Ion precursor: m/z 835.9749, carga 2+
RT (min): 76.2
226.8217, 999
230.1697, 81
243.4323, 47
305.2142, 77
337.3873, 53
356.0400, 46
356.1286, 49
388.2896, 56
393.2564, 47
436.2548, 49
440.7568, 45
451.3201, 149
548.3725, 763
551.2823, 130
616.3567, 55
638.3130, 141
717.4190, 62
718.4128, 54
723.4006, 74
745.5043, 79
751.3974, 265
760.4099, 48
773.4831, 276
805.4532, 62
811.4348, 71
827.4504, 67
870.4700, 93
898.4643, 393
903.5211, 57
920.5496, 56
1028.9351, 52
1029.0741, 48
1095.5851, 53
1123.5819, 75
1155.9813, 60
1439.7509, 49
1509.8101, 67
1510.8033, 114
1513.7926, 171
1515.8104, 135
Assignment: [TMTpro]-MN[Deamidated]SLFPQPK[TMTpro]
ID confidence: confident
Modifications: a TMTpro tag on the N-terminus, deamidation on N2 and a TMTpro tag on K9; Molecular formula: C64[13C]14H125N13[15N]4O20S; Calculated monoisotopic mass: 1669.9359 Da; Precursor error: -0.4 ppm; Share of listed intensity explained: 50%; From protein: Fibronectin type-III domain-containing protein (Bd3610, Q6MHD9); Order taken from the database: P6-Q7
Annotation: 548.3725 -> y(2), 898.4643 -> b(5), 773.4831 -> y(4), 751.3974 -> b(4), 451.3201 -> y(1), 638.3130 -> b(3), 551.2823 -> b(2), 870.4700 -> a(5), 305.2142 -> tag ion, 1123.5819 -> b(7), 723.4006 -> a(4), 903.5211 -> y(5)-NH3, 920.5496 -> y(5), 1095.5851 -> a(7), 436.2548 -> b(1)

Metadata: Proteolysis: trypsin. Instrument for these spectra: Orbitrap Fusion Lumos.